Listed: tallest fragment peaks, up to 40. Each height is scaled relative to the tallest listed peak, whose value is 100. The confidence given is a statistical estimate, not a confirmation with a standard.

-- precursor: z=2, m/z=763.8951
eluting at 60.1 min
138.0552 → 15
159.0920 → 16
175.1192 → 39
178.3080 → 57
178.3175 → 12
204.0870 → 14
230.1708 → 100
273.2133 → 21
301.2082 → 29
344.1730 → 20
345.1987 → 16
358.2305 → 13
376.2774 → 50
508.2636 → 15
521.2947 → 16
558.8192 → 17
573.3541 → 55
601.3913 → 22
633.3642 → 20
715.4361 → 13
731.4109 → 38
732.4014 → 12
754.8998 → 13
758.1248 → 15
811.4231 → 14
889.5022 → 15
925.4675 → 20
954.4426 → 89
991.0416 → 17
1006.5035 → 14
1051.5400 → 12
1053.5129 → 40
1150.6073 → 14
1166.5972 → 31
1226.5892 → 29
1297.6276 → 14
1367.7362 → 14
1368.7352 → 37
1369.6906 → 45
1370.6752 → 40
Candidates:
1. (tmt)-AGYGSSSDVIWR (prob. 99%)
Elemental formula: C65[13C]4H104N17[15N]O21; Monoisotopic mass: 1525.7728 Da; Precursor mass error: +1.9 ppm; Matched intensity: 48%; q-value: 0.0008
Peak identities: 159.0920 [imm. W] | 175.1192 [y(1)] | 230.1708 [cleaved tag] | 273.2133 [a(1)] | 301.2082 [b(1)] | 344.1730 [y(2)-NH3] | 358.2305 [b(2)] | 521.2947 [b(3)] | 573.3541 [y(4)] | 754.8998 [prec-H2O²⁺] | 954.4426 [b(8)] | 1006.5035 [y(9)] | 1053.5129 [b(9)] | 1166.5972 [b(10)] | 1226.5892 [y(11)]

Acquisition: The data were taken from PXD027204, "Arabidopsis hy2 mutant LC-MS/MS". The sample derives from Arabidopsis thaliana. The study asks how the phytochromobilin synthase gene HY2 takes part in the salt stress response of Arabidopsis. Seedlings of wild type (Col-4) and the hy2 mutant were treated with 200 mM NaCl or water (mock) for 5 h. Proteins were compared by TMT6-labelled quantitative proteomics with peptide pre-fractionation. Conditions of this sample: strain: Col-4; material: seedlings; genotype: wild type; medium: half-strength Murashige and Skoog, 1% sucrose, agar; fraction: 5. Cleavage enzyme: trypsin. Peptides were fragmented with HCD and the spectra were recorded on Orbitrap Fusion Lumos.